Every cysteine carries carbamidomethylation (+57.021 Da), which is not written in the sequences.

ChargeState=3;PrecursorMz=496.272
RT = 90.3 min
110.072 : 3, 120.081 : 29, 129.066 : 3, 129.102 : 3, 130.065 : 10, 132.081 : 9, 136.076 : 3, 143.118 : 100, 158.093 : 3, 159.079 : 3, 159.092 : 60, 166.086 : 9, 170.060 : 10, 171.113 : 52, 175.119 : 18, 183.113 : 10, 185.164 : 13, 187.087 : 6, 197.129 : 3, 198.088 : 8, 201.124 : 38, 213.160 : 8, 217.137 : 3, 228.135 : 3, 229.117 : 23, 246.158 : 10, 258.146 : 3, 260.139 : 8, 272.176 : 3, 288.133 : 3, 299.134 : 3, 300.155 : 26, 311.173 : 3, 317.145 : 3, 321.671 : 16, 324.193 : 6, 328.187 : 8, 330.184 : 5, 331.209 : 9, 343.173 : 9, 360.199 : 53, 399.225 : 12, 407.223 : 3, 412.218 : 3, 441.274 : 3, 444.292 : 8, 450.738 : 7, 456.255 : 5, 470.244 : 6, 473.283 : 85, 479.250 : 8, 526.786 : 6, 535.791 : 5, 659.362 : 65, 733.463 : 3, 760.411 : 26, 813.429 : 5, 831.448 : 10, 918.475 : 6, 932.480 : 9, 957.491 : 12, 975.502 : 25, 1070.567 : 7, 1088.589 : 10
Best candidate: GLEVLGSATWLNAR
Confidence: 99%
Modified residues: none
Chemical formula: C66H107N19O20
Monoisotopic mass: 1485.7940 Da
Matched intensity: 81%
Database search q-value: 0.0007
Precursor neutral mass: 1485.794 Da
Order taken from the database: G1-L2
Peak annotations:
a2 143.118
y1-NH3 158.093
imm(W) 159.092
b2 171.113
y1 175.119
internal VL-CO 185.164
internal EV-CO 201.124
internal VL 213.160
internal LN 228.135
internal EV 229.117
y2 246.158
internal LGS 258.146
internal TW-CO 260.139
internal TW 288.133
b3 300.155
internal GSAT 317.145
y5-NH3++ 321.671
y5++ 330.184
y3-NH3 343.173
y3 360.199
b4 399.225
y7-H2O++ 407.223
y8-H2O++ 450.738
y4-NH3 456.255
y4 473.283
y9-H2O++ 479.250
y10-H2O++ 535.791
y5 659.362
y6 760.411
y7-H2O 813.429
y7 831.448
y8 918.475
y9-H2O 957.491
y9 975.502
y10-H2O 1070.567
y10 1088.589

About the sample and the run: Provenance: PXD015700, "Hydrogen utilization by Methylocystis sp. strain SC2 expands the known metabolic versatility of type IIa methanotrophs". The sample was prepared from Methylocystis hydrogenophila. Sample conditions: strain: SC2; material: cells. Protease used: trypsin. Instrument of acquisition: Q Exactive.